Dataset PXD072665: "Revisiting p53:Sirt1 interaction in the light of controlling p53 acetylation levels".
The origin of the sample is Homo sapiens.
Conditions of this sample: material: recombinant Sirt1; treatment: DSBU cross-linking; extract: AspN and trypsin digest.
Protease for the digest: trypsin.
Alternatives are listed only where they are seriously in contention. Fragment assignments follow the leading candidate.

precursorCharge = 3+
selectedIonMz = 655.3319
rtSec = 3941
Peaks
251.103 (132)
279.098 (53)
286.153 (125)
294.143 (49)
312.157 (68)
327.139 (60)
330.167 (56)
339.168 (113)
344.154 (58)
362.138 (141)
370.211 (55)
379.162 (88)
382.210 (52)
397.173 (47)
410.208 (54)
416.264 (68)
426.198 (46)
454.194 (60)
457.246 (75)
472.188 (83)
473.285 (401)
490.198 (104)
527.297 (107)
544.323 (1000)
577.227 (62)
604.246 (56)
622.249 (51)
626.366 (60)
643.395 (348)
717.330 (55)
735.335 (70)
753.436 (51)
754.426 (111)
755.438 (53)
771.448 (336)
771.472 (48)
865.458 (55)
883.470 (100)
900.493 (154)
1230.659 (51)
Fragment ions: 416.264 [y3]; 473.285 [y4]; 544.323 [y5]; 643.395 [y6]; 771.448 [y7]; 900.493 [y8]; 279.098 [b2]; 622.249 [b5]; 735.335 [b6]; 286.153 [y2-NH3]; 527.297 [y5-NH3]; 626.366 [y6-NH3]; 754.426 [y7-NH3]; 883.470 [y8-NH3]; 362.138 [b3-H2O]; 490.198 [b4-H2O]; 717.330 [b6-H2O]; 251.103 [a2]; 312.157 [int(IDT-H2O)]; 330.167 [int(IDT)]; 370.211 [int(AGIQ)]; 457.246 [int(TQNI)]
Shortlist: {"N[Deamidated]YTQNIDTLEQVAGIQR": "moderate, 75%", "NYTQN[Deamidated]IDTLEQVAGIQR": "very low, 15%", "NYTQ[Deamidated]NIDTLEQVAGIQR": "very low, 10%"}
The fragments leave the site open.
Protein: NAD-dependent protein deacetylase sirtuin-1 (SIRT1, Q96EB6) | Species: Homo sapiens | Observed mass: 1962.974 Da